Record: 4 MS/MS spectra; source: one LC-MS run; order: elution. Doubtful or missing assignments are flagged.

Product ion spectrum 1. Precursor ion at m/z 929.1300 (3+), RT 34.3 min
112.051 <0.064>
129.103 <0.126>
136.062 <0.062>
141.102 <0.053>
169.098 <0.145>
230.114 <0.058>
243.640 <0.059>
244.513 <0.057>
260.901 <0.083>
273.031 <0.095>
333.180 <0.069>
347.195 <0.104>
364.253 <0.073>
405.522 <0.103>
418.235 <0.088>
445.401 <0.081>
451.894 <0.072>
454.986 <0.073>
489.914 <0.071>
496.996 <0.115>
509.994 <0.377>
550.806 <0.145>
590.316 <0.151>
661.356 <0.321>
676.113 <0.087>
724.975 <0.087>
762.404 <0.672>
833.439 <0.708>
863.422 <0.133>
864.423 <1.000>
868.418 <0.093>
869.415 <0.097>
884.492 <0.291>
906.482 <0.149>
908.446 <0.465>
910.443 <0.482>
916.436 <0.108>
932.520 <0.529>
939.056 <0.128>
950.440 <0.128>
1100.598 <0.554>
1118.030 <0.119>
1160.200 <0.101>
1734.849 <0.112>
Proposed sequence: GSLESDGC[Carbamidomethyl]PKEPAKTQPAVATAATAAEK [very likely, 90%]
Mods: carbamidomethylation on C8; Molecular formula: C116H193N33O44S; Backbone bonds with an ion: 8 of 27; From protein: Methyl-CpG-binding protein 2 (MECP2, P51608)
What each peak is: 347.195: y3, 418.235: y4, 590.316: y6, 661.356: y7, 762.404: y8, 833.439: y9, 932.520: y10, 1100.598: y12, 550.806: y12^2, 129.103: y1-H2O

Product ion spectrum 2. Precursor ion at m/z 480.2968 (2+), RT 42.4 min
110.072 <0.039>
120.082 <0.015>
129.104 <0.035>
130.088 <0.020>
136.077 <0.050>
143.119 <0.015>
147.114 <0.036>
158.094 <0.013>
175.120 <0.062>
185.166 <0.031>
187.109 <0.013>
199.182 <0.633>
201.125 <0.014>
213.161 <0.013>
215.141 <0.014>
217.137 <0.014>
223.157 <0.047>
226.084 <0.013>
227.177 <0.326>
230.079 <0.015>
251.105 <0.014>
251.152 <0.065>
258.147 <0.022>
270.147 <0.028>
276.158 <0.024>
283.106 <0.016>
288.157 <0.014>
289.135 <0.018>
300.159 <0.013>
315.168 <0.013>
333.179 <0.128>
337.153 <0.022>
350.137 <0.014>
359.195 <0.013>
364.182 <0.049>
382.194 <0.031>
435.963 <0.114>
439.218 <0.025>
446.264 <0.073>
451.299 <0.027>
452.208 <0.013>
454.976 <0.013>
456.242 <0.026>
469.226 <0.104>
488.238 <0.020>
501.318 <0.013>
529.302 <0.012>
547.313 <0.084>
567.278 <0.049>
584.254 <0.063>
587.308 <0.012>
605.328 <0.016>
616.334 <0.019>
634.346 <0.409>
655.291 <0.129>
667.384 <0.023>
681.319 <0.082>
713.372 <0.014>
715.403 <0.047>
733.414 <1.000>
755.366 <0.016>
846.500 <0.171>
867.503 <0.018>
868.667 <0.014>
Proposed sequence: LLVSTLGEK [near certain, 99%]
Mods: none; Molecular formula: C43H78N10O14; Backbone bonds with an ion: 8 of 8; From protein: Methyl-CpG-binding protein 2 (MECP2, P51608)
What each peak is: 147.114: y1, 276.158: y2, 333.179: y3, 446.264: y4, 547.313: y5, 634.346: y6, 733.414: y7, 846.500: y8, 227.177: b2, 129.104: y1-H2O, 130.088: y1-NH3, 258.147: y2-H2O, 315.168: y3-H2O, 529.302: y5-H2O, 616.334: y6-H2O, 715.403: y7-H2O, 199.182: a2, 185.166: internal-LV-CO, 187.109: internal-VS, 213.161: internal-LV, 215.141: internal-TL, 270.147: internal-VST-H2O, 288.157: internal-VST, 300.159: internal-LGE, 359.195: internal-STLG

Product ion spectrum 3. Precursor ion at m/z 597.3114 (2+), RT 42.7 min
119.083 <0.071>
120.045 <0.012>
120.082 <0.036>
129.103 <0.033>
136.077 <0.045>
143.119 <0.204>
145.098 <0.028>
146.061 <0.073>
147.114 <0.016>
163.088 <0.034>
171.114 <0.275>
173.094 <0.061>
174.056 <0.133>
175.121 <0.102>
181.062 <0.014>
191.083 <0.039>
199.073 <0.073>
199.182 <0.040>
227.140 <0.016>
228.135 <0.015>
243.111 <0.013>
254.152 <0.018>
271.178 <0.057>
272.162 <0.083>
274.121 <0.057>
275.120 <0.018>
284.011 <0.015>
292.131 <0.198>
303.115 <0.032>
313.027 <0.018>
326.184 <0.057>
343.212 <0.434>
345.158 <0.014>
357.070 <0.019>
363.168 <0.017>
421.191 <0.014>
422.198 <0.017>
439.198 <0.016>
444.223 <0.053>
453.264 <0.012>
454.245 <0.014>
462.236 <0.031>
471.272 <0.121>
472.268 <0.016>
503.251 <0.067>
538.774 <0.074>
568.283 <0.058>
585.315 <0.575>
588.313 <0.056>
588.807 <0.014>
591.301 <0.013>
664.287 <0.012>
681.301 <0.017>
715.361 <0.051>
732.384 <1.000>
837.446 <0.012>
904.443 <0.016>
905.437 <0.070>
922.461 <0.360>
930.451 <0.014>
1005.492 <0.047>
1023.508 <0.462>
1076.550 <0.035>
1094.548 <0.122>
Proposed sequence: GATIQLEEYK[Acetyl] [long shot, 35%]; alternatively [Acetyl]-GATIQLEEYK [long shot, 10%]
What each peak is for the leading candidate: 1005.492: b9, 171.114: y1-H2O, 136.077: immonium Y, 143.119: immonium K(ac)

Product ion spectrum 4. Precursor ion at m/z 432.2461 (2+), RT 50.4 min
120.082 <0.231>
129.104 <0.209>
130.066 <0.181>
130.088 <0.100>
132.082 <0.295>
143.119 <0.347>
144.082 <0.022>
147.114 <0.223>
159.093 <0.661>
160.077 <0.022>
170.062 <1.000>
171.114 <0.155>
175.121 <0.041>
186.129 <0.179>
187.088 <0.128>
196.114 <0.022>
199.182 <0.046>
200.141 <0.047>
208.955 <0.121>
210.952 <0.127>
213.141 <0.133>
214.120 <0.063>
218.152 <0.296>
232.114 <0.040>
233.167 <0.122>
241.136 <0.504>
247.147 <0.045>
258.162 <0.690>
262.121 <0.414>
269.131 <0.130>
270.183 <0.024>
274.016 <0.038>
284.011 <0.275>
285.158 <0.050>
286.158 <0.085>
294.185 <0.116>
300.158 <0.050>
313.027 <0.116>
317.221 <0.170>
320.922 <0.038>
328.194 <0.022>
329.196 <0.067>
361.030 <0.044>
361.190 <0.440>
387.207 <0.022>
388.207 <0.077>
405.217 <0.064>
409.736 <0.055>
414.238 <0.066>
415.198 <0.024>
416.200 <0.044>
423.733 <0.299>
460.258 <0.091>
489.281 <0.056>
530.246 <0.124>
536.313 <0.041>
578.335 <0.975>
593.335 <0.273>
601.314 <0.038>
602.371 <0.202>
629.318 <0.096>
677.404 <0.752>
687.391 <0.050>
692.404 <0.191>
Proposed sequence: WVFNVAK [near certain, 99%]
Mods: none; Molecular formula: C43H62N10O9; Backbone bonds with an ion: 5 of 6; From protein: Nucleolar RNA helicase 2 (DDX21, Q9NR30)
What each peak is: 147.114: y1, 218.152: y2, 317.221: y3, 578.335: y5, 677.404: y6, 286.158: b2, 129.104: y1-H2O, 130.088: y1-NH3, 200.141: y2-H2O, 414.238: y4-NH3, 530.246: b4-NH3, 629.318: b5-NH3, 258.162: a2, 423.733: parent-NH3^2, 143.119: internal-VA-CO, 171.114: internal-VA, 214.120: internal-NV, 247.147: internal-VF, 262.121: internal-FN, 285.158: internal-NVA, 361.190: internal-VFN, 460.258: internal-VFNV, 120.082: immonium F, 159.093: immonium W

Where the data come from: This one is from Homo sapiens. Precursors were fragmented using HCD.